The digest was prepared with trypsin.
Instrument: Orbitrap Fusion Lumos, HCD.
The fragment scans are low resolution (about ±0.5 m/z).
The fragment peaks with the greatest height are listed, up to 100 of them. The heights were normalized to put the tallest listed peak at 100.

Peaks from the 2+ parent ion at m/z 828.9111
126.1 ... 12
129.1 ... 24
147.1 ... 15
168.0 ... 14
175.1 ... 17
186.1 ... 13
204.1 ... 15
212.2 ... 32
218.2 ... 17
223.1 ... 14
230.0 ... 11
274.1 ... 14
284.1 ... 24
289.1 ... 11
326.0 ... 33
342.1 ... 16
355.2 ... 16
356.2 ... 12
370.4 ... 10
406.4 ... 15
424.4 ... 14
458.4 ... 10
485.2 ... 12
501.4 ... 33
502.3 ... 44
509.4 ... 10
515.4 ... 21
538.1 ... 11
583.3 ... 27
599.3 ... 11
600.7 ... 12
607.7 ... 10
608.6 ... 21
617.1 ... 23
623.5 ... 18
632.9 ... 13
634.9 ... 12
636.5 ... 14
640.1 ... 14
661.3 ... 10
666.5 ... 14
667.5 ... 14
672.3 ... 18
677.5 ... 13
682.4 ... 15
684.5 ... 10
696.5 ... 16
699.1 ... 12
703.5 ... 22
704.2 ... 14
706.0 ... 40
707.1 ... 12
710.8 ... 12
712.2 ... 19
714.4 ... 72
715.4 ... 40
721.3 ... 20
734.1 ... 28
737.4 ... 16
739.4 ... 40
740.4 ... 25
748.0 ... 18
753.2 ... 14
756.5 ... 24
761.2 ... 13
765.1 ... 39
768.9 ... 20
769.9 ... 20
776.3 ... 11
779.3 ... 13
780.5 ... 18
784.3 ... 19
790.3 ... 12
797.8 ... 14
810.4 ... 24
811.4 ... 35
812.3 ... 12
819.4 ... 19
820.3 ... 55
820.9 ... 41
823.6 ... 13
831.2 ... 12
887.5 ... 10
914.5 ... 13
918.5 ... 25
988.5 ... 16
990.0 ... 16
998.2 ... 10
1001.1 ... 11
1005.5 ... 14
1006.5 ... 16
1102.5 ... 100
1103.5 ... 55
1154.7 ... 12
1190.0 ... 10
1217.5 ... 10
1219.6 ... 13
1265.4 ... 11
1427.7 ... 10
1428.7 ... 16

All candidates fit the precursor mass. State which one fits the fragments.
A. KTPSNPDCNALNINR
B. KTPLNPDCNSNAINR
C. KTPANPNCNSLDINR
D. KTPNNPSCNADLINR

D, peptide KTPNNPSCNADLINR.

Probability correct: 99%
Identified fragments: 175.1: y1, 289.1: y2, 515.4: y4, 918.5: y8, 1005.5: y9, 1102.5: y10, 1427.7: y13, 714.4: y13^2, 765.1: y14^2, 739.4: b7, 684.5: y6-NH3, 988.5: y9-NH3, 212.2: b2-H2O, 424.4: b4-NH3, 820.3: prec-H2O^2, 740.4: b7+i, 1103.5: y10+i